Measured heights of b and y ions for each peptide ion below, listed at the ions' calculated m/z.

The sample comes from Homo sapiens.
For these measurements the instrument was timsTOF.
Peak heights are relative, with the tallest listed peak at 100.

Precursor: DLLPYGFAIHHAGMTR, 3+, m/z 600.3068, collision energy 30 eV
(229.12, 10) = b_2
(336.67, 12) = y_6 2+
(342.20, 9) = b_3
(405.20, 11) = y_7 2+
(461.74, 7) = y_8 2+
(464.23, 11) = y_4
(497.26, 15) = y_9 2+
(535.27, 21) = y_5
(564.30, 3) = b_10 2+
(570.79, 9) = y_10 2+
(599.30, 19) = y_11 2+
(602.32, 4) = b_5
(659.34, 5) = b_6
(668.35, 6) = b_12 2+
(672.32, 17) = y_6
(680.83, 34) = y_12 2+
(729.36, 100) = y_13 2+
(785.90, 14) = y_14 2+
(809.38, 14) = y_7
(922.47, 4) = y_8
(993.50, 5) = y_9
(1140.57, 3) = y_10
(1197.59, 5) = y_11

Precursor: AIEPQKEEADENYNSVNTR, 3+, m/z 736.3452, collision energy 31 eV
(276.17, 43) = y_2
(314.17, 27) = b_3
(345.68, 83) = y_6 2+
(390.21, 26) = y_3
(427.21, 100) = y_7 2+
(484.23, 40) = y_8 2+
(489.28, 57) = y_4
(498.75, 50) = b_9 2+
(539.28, 46) = b_5
(548.75, 42) = y_9 2+
(556.27, 45) = b_10 2+
(576.31, 22) = y_5
(606.27, 50) = y_10 2+
(620.79, 64) = b_11 2+
(641.79, 61) = y_11 2+
(677.81, 90) = b_12 2+
(690.35, 63) = y_6
(706.31, 39) = y_12 2+
(759.34, 50) = b_13 2+
(796.42, 12) = b_7
(816.36, 33) = b_14 2+
(834.88, 35) = y_14 2+
(853.42, 27) = y_7
(859.88, 61) = b_15 2+
(909.41, 89) = b_16 2+
(947.43, 46) = y_16 2+
(967.46, 30) = y_8
(996.50, 39) = b_9
(1011.95, 41) = y_17 2+
(1016.96, 44) = b_18 2+
(1068.50, 33) = y_18 2+
(1096.50, 22) = y_9
(1111.53, 45) = b_10
(1211.53, 14) = y_10
(1240.57, 40) = b_11
(1282.57, 24) = y_11
(1354.61, 24) = b_12

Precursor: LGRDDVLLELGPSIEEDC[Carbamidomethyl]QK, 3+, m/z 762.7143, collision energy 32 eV
(275.17, 43) = y_2
(328.67, 38) = b_6 2+
(441.76, 55) = b_8 2+
(506.28, 52) = b_9 2+
(550.23, 25) = y_4
(553.25, 100) = y_9 2+
(557.27, 42) = b_5
(562.82, 45) = b_10 2+
(581.76, 72) = y_10 2+
(591.33, 32) = b_11 2+
(638.30, 42) = y_11 2+
(656.34, 33) = b_6
(679.27, 26) = y_5
(702.82, 31) = y_12 2+
(759.36, 36) = y_13 2+
(769.42, 23) = b_7
(804.44, 48) = b_15 2+
(808.31, 20) = y_6
(882.50, 28) = b_8
(921.40, 28) = y_7
(1008.43, 25) = y_8
(1011.55, 40) = b_9
(1105.48, 29) = y_9
(1124.63, 21) = b_10
(1162.50, 23) = y_10
(1181.65, 41) = b_11
(1275.59, 13) = y_11
(1365.74, 19) = b_13

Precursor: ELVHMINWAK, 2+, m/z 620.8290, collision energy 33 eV
(479.26, 100) = b_4
(610.30, 34) = b_5
(631.36, 52) = y_5
(723.39, 50) = b_6
(762.40, 97) = y_6
(837.43, 60) = b_7
(899.46, 50) = y_7
(998.52, 60) = y_8
(1023.51, 35) = b_8

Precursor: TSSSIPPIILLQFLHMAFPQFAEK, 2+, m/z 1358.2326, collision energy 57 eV
(363.15, 100) = b_4
(476.24, 75) = b_5
(937.48, 61) = y_8
(1009.59, 88) = b_10
(1122.68, 57) = b_11

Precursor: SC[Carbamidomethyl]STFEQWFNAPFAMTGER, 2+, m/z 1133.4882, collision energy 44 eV
(462.23, 71) = y_4
(593.27, 77) = y_5
(664.31, 57) = y_6
(712.26, 44) = b_6
(840.32, 72) = b_7
(908.43, 100) = y_8
(979.47, 62) = y_9
(1026.40, 44) = b_8
(1093.51, 82) = y_10
(1173.47, 79) = b_9
(1240.58, 50) = y_11
(1358.55, 40) = b_11
(1426.66, 38) = y_12
(1554.72, 69) = y_13

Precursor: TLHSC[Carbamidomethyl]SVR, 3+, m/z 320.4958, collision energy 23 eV
(274.19, 50) = y_2
(361.22, 44) = y_3
(373.17, 75) = y_6 2+
(521.25, 37) = y_4
(608.28, 100) = y_5
(745.34, 26) = y_6

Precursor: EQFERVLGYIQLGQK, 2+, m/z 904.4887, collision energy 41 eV
(332.19, 38) = y_3
(445.28, 43) = y_4
(849.48, 61) = y_7
(902.47, 19) = b_7
(906.50, 59) = y_8
(959.49, 100) = b_8
(1363.70, 53) = b_11
(1476.78, 22) = b_12

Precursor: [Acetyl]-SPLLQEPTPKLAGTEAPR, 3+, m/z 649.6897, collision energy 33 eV
(351.18, 44) = y_7 2+
(407.72, 54) = y_8 2+
(453.27, 24) = b_4
(472.25, 45) = y_4
(570.82, 77) = y_11 2+
(659.37, 43) = b_12 2+
(701.36, 22) = y_7
(738.41, 74) = b_14 2+
(807.42, 100) = b_7
(814.44, 25) = y_8
(942.54, 17) = y_9
(1005.53, 40) = b_9
(1140.64, 21) = y_11

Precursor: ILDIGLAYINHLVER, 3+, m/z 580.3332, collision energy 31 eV
(227.18, 62) = b_2
(342.20, 50) = b_3
(403.23, 46) = y_3
(440.75, 100) = y_7 2+
(512.31, 58) = b_5
(516.31, 55) = y_4
(557.80, 62) = y_9 2+
(614.35, 22) = y_10 2+
(642.86, 63) = y_11 2+
(653.37, 60) = y_5
(699.40, 61) = y_12 2+
(756.91, 50) = y_13 2+
(767.42, 75) = y_6
(813.45, 59) = y_14 2+
(880.50, 26) = y_7
(1043.56, 46) = y_8
(1114.60, 29) = y_9
(1284.71, 25) = y_11

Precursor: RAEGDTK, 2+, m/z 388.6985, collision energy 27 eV
(248.16, 98) = y_2
(363.19, 100) = y_3
(414.21, 51) = b_4
(529.24, 56) = b_5
(630.28, 78) = b_6

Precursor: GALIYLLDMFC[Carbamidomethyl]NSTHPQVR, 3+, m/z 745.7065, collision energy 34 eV
(242.15, 33) = b_3
(355.23, 88) = b_4
(402.25, 30) = y_3
(499.30, 32) = y_4
(518.30, 37) = b_5
(549.76, 31) = y_9 2+
(623.29, 17) = y_10 2+
(631.38, 36) = b_6
(636.36, 28) = y_5
(688.81, 63) = y_11 2+
(737.41, 22) = y_6
(744.47, 18) = b_7
(746.33, 26) = y_12 2+
(802.87, 46) = y_13 2+
(824.44, 25) = y_7
(859.41, 100) = y_14 2+
(859.49, 20) = b_8
(938.48, 17) = y_8
(940.94, 56) = y_15 2+
(990.53, 21) = b_9
(997.48, 45) = y_16 2+
(1054.03, 18) = y_17 2+
(1098.51, 22) = y_9
(1245.58, 19) = y_10

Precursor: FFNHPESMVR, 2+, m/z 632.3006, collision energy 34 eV
(409.19, 100) = b_3
(492.26, 99) = y_4
(718.36, 85) = y_6
(772.34, 78) = b_6
(969.46, 61) = y_8